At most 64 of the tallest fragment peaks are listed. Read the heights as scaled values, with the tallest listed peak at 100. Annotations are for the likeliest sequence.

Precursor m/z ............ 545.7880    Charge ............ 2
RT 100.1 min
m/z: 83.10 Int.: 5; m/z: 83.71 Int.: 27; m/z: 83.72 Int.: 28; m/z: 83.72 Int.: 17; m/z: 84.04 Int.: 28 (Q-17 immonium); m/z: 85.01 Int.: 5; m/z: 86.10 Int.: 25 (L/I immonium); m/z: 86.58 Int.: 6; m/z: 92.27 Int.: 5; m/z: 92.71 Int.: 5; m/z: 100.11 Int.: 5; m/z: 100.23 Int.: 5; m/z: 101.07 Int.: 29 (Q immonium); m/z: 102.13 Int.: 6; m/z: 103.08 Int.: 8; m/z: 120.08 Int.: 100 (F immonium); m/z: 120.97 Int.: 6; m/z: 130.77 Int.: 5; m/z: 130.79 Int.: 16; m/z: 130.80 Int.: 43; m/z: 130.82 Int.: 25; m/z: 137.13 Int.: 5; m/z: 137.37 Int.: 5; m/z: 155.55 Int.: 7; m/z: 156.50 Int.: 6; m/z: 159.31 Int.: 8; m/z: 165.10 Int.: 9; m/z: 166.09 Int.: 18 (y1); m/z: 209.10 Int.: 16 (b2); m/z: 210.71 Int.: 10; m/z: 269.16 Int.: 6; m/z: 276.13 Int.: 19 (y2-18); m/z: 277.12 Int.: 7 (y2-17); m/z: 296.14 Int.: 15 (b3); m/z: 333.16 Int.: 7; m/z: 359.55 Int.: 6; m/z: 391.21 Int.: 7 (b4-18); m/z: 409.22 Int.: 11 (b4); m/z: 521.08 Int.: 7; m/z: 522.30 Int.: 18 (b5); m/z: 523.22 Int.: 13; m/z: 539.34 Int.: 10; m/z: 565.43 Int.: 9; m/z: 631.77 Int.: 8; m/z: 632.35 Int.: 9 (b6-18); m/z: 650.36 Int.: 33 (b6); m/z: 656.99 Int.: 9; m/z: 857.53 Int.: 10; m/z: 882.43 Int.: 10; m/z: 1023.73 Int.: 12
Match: AHSILQFQF
How sure: 99%
Other candidates: none
Modified residues: none
Chemical formula: C52H75N13O13
Explained intensity: 47%
Cleavages seen: 6 of 8
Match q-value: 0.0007
Taxon: Homo sapiens
Measured neutral mass: 1089.561 Da
Residues the ladder does not order: A1-H2, F7-Q8

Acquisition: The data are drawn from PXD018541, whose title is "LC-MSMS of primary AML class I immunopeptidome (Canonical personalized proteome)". The sample material stems from Homo sapiens. The sample: material: leukemic blasts; clinical group: acute myeloid leukemia; extract: MHC class I peptides. The experiment did not involve protease digestion of the sample. Instrument for these spectra: Q Exactive HF.